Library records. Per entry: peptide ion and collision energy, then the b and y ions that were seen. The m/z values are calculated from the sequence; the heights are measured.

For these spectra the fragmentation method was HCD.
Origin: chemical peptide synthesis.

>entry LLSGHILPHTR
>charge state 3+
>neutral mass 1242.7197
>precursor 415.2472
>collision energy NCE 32
# ProductMz;intensity %;Ion
175.1190;17.2;y1
207.1164;1.8;y3^2
227.1754;7.7;b2
255.6428;6.0;y4^2
276.1666;7.1;y2
312.1848;0.9;y5^2
413.2256;8.6;y3
416.2580;1.3;b8^2
437.2563;20.1;y7^2
465.7670;6.8;y8^2
508.2878;22.3;b5
509.2831;22.3;y9^2
510.2783;100.0;y4
565.8251;7.6;y10^2
621.3719;5.4;b6
623.3624;69.0;y5
736.4464;47.7;y6
873.5054;1.8;y7
930.5268;2.5;y8
1017.5588;0.8;y9
//

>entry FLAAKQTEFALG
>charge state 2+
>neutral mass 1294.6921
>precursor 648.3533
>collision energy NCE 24
# ProductMz;intensity %;Ion
189.1234;64.9;y2
260.1605;10.4;y3
261.1598;37.8;b2
332.1969;17.7;b3
403.2340;7.6;b4
407.2289;6.9;y4
445.2425;7.6;b8^2
518.2771;1.3;y10^2
518.7767;54.3;b9^2
531.3289;4.5;b5
536.2715;2.8;y5
554.2953;91.7;b10^2
610.8373;20.6;b11^2
637.3192;0.9;y6
659.3875;3.9;b6
760.4352;4.2;b7
889.4778;26.0;b8
893.4727;5.2;y8
964.5098;6.1;y9
1035.5470;26.4;y10
1036.5463;29.9;b9
1107.5834;100.0;b10
//

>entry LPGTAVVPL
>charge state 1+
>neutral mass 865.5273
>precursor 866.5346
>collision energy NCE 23
# ProductMz;intensity %;Ion
211.1441;0.2;b2
229.1547;1.5;y2
328.2231;1.4;y3
369.2133;0.9;b4
440.2504;2.6;b5
498.3286;0.1;y5
539.3188;15.8;b6
638.3872;100.0;b7
656.3978;0.2;y7
735.4399;1.4;b8
753.4505;1.3;y8
//

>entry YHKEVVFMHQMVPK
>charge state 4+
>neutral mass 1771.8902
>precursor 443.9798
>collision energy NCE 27
# ProductMz;intensity %;Ion
147.1128;36.5;y1
244.1656;100.0;y2
279.6372;12.3;b4^2
301.1295;35.9;b2
301.6702;2.6;y5^2
329.1714;22.0;b5^2
339.8385;4.3;y8^3
343.2340;14.1;y3
370.1996;34.9;y6^2
372.8613;4.7;y9^3
378.7056;20.8;b6^2
429.2245;4.9;b3
433.8816;31.1;b10^3
435.7198;29.7;y7^2
452.2398;4.3;b7^2
474.2745;16.6;y4
477.5618;3.3;b11^3
491.5966;5.4;y12^3
509.2541;91.3;y8^2
517.7600;3.4;b8^2
537.2829;60.7;y13^3
558.2671;23.9;b4
558.7883;38.6;y9^2
586.2895;27.9;b9^2
602.3331;19.1;y5
608.3225;9.5;y10^2
650.3188;35.3;b10^2
657.3355;26.9;b5
715.8391;28.6;b11^2
739.3920;23.0;y6
765.3732;10.2;b12^2
870.4324;4.4;y7
903.4723;3.3;b7
1017.5009;4.2;y8
//

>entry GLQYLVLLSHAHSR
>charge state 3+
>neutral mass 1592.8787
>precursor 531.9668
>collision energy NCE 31
# ProductMz;intensity %;Ion
171.1128;41.7;b2
175.1190;8.8;y1
235.6271;1.2;y4^2
262.1510;10.9;y2
299.1714;31.4;b3
304.1566;21.9;y5^2
347.6726;27.1;y6^2
399.2099;18.1;y3
404.2146;35.9;y7^2
460.7567;75.9;y8^2
462.2347;6.3;b4
470.2470;37.1;y4
510.2909;86.8;y9^2
566.8329;72.7;y10^2
575.3188;5.2;b5
607.3059;55.1;y5
648.3646;100.0;y11^2
694.3380;90.9;y6
712.3939;36.5;y12^2
807.4220;54.2;y7
920.5061;48.6;y8
1019.5745;25.0;y9
1132.6586;9.2;y10
//

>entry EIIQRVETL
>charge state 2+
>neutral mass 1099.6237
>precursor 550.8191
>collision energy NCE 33
# ProductMz;intensity %;Ion
132.1019;33.1;y1
233.1496;37.8;y2
243.1339;30.7;b2
617.3617;22.7;y5
739.4461;7.8;b6
745.4203;73.0;y6
858.5043;100.0;y7
868.4887;25.3;b7
//

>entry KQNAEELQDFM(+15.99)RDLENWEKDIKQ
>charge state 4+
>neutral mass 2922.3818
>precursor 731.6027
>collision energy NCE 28
# ProductMz;intensity %;Ion
147.0764;100.0;y1
257.1608;5.9;b2
275.1714;20.5;y2
388.2554;44.5;y3
473.7533;7.2;y7^2
503.2824;13.3;y4
530.7747;14.1;y8^2
571.2834;15.0;b5
623.3051;24.8;y14^3
631.3774;19.1;y5
700.3260;33.9;b6
760.4199;17.1;y6
811.3674;15.4;b13^2
813.4101;20.0;b7
846.0518;93.5;b20^3
867.9094;15.4;b14^2
883.7465;42.7;b21^3
889.7500;31.4;y21^3
926.4448;74.7;b22^3
932.4307;40.2;b15^2
932.4362;40.2;y22^3
934.4540;9.8;y14^2
946.4993;14.1;y7
989.4521;30.4;b16^2
991.9675;10.7;y15^2
1056.4956;18.0;b9
1147.0132;11.5;b18^2
//

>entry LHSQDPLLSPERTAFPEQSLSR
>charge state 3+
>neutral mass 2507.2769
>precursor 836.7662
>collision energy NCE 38
# ProductMz;intensity %;Ion
175.1190;13.6;y1
251.1503;67.1;b2
262.1510;2.5;y2
338.1823;8.4;b3
375.2350;1.9;y3
408.7141;1.0;y7^2
462.2671;1.9;y4
581.2678;2.9;b5
590.3256;9.9;y5
646.3413;6.9;y11^2
719.3682;1.6;y6
759.3890;6.2;y13^2
773.4046;1.9;b14^2
791.4046;1.0;b7
802.9050;5.7;y14^2
816.4210;13.9;y7
859.4470;4.5;y15^2
915.9891;1.5;y16^2
963.4894;5.5;y8
964.5154;100.0;y17^2
1022.0289;2.9;y18^2
1034.5265;5.1;y9
1086.0582;3.8;y19^2
1129.5742;19.1;y20^2
1135.5742;7.1;y10
//

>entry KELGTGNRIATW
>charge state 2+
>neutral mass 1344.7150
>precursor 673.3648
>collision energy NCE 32
# ProductMz;intensity %;Ion
205.0972;98.4;y1
258.1448;13.7;b2
306.1448;18.6;y2
371.2289;16.7;b3
428.2504;5.2;b4
428.7354;6.1;b8^2
485.2774;3.3;b9^2
520.7960;15.7;b10^2
571.3198;17.5;b11^2
646.3671;3.3;y5
760.4100;3.6;y6
817.4315;25.9;y7
856.4636;4.5;b8
918.4792;21.4;y8
975.5007;82.3;y9
1040.5847;8.4;b10
1088.5847;100.0;y10
1141.6324;3.0;b11
1217.6273;46.9;y11
//

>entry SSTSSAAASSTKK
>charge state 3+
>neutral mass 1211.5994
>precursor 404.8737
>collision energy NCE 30
# ProductMz;intensity %;Ion
147.1128;53.3;y1
175.0713;70.7;b2
275.2078;25.1;y2
275.6634;23.0;y5^2
311.1819;16.3;y6^2
376.2554;28.6;y3
382.2191;42.1;y8^2
425.7351;29.3;y9^2
463.2875;33.7;y4
469.2511;48.6;y10^2
519.7749;46.0;y11^2
550.3195;100.0;y5
621.3566;94.9;y6
692.3937;80.5;y7
763.4308;52.0;y8
850.4629;58.5;y9
937.4949;20.4;y10
//